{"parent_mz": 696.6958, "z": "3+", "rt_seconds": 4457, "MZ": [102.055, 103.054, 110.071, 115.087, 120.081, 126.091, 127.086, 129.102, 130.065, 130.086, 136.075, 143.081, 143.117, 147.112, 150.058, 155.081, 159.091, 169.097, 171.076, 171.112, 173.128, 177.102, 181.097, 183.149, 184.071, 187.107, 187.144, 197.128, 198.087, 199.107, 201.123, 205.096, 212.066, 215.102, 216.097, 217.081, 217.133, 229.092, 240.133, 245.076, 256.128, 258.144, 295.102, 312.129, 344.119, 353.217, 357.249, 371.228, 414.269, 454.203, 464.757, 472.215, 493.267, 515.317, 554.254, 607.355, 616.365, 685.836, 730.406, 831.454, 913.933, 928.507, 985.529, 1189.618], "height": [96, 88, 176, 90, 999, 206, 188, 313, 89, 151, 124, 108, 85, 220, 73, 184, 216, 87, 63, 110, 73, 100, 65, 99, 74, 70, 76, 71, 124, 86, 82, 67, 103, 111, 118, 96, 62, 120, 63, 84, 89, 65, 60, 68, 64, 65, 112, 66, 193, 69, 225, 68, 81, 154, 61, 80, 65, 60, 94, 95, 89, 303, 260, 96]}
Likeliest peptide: AANNTVGGTLGFGPTNTTGPLK
Probability: 99%
Modified residues: none; Molecular formula: C90H146N26O31; Bonds covered: 12 of 21; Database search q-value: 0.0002; Order taken from the database: N3-T5, V6-L10, G11-F12, P20-L21
Fragment annotation: 147.112: y1, 357.249: y3, 414.269: y4, 515.317: y5, 616.365: y6, 730.406: y7, 831.454: y8, 928.507: y9, 464.757: y9 2+, 985.529: y10, 493.267: y10 2+, 1189.618: y12, 143.081: b2, 472.215: b5, 129.102: y1-H2O, 130.086: y1-NH3, 454.203: b5-H2O, 554.254: b6-NH3, 115.087: a2, 127.086: internal-GP-CO, 143.117: internal-LG-CO, 155.081: internal-GP, 171.112: internal-LG, 173.128: internal-TV-CO, 177.102: internal-GF-CO, 181.097: internal-PT-H2O, 198.087: internal-NT-H2O, 199.107: internal-PT, 201.123: internal-TV, 205.096: internal-GF, 216.097: internal-NT, 229.092: internal-NN, 240.133: internal-TVG-H2O, 256.128: internal-GPT, 258.144: internal-TVG, 120.081: immonium F

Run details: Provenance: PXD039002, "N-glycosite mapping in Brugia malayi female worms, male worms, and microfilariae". Organism(s): Brugia malayi. The sample: material: microfilariae; time: microfilariae; treatment: PNGase F deglycosylation in 18O water; extract: total tryptic peptides (no enrichment). Digestion: trypsin. Instrument and fragmentation method: Q Exactive, HCD.